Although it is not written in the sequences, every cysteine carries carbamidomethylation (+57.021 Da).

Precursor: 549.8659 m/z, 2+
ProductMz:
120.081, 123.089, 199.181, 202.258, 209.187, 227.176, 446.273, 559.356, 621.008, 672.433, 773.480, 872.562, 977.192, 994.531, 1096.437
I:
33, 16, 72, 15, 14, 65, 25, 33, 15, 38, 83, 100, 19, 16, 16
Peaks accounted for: y4 at 446.273; y5 at 559.356; y6 at 672.433; y7 at 773.480; y8 at 872.562; b2 at 227.176; a2 at 199.181
Ranked matches:
#1 ILVTLLSALR (confidence 99%)
PTMs: none
Formula: C51H95N13O13
Monoisotopic mass: 1097.7172 Da
Mass error: +0.0 ppm
Share of listed intensity explained: 74%
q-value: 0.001
Order not shown by the fragments: S7-R10

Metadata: enzyme=trypsin.